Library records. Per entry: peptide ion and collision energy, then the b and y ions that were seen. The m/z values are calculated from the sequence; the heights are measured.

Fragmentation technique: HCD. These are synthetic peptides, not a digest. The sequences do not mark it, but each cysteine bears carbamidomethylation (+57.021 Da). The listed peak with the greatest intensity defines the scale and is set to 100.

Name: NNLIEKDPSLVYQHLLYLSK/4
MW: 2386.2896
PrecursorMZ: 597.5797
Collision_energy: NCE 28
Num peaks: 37
147.113 11 y1
229.093 91 b2
234.145 22 y2
342.177 56 b3
347.229 12 y3
414.217 4 b7++
421.908 2 y10+++
437.263 12 y7++
455.261 6 b4
501.293 5 y8++
506.259 2 b9++
510.292 17 y4
520.964 44 y13+++
582.824 57 y9++
584.304 2 b5
602.005 25 y15+++
623.376 21 y5
632.358 57 y10++
645.019 30 y16+++
682.714 100 y17+++
688.900 45 y11++
720.409 82 y18+++
732.417 29 y12++
736.460 18 y6
758.423 17 y19+++
780.943 75 y13++
826.426 2 b14++
827.426 17 b7
838.456 29 y14++
873.519 29 y7
902.504 23 y15++
967.025 13 y16++
1001.578 13 y8
1011.511 4 b9
1023.567 2 y17++
1164.641 16 y9
1263.710 2 y10

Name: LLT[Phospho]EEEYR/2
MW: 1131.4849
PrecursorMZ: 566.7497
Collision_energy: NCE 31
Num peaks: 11
175.119 30 y1
227.175 53 b2
338.182 67 y2
363.159 3 y5++
408.189 13 b3
467.225 40 y3
510.208 5 y7++
596.267 100 y4
725.310 92 y5
906.324 23 y6
1019.408 8 y7

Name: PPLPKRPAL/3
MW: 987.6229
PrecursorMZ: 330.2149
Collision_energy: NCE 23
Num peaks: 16
132.102 13 y1
195.113 2 b2
203.139 2 y2
300.192 7 y3
308.197 10 b3
341.224 40 y6++
345.227 13 b6++
393.753 3 b7++
397.766 11 y7++
405.250 6 b4
429.271 47 b8++
446.292 100 y8++
456.293 15 y4
584.388 6 y5
681.441 87 y6
794.525 4 y7

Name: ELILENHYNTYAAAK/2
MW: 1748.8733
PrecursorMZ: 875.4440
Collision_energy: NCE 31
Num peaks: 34
147.113 37 y1
218.150 46 y2
243.134 100 b2
289.187 38 y3
356.218 52 b3
360.224 28 y4
469.302 9 b4
519.754 7 y9++
523.287 11 y5
576.775 11 y10++
598.345 6 b5
614.304 8 b10++
624.335 10 y6
641.297 9 y11++
695.836 4 b11++
697.839 38 y12++
731.354 4 b12++
738.378 23 y7
754.381 24 y13++
810.923 4 y14++
849.446 12 b7
901.441 36 y8
1012.510 11 b8
1038.500 28 y9
1126.553 9 b9
1152.543 34 y10
1227.600 15 b10
1281.586 32 y11
1390.664 8 b11
1394.670 24 y12
1461.701 11 b12
1507.754 5 y13
1532.738 10 b13
1603.775 5 b14

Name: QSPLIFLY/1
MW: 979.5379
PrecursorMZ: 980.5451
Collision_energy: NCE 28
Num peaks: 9
216.098 20 b2
295.165 17 y2
426.235 65 b4
442.234 22 y3
539.319 68 b5
555.318 61 y4
686.387 100 b6
765.455 64 y6
799.471 62 b7

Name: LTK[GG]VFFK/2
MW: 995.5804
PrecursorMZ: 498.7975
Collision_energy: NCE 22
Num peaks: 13
147.113 34 y1
215.139 59 b2
294.181 33 y2
391.732 23 y5++
441.250 31 y3
442.255 68 y6++
457.277 18 b3
540.318 36 y4
556.345 15 b4
703.414 20 b5
782.456 100 y5
850.482 24 b6
883.504 53 y6

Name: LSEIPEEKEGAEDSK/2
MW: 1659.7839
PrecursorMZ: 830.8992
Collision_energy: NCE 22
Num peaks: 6
234.145 25 y2
330.166 50 b3
443.250 50 b4
609.778 50 y11++
666.320 25 y12++
1218.548 100 y11

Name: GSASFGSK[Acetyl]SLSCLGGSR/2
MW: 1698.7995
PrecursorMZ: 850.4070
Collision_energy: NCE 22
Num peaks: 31
175.119 9 y1
262.151 7 y2
303.130 8 b4
319.172 18 y3
376.194 53 y4
450.198 13 b5
489.278 19 y5
507.220 6 b6
594.252 9 b7
625.812 7 y12++
649.309 37 y6
699.346 50 y13++
736.341 90 y7
742.862 47 y14++
764.357 26 b8
778.380 24 y15++
821.896 6 y16++
849.425 41 y8
851.389 16 b9
936.457 100 y9
964.473 19 b10
1051.505 11 b11
1106.562 34 y10
1193.594 39 y11
1211.536 3 b12
1250.616 91 y12
1324.620 17 b13
1381.642 6 b14
1397.684 22 y13
1484.716 3 y14
1525.695 3 b16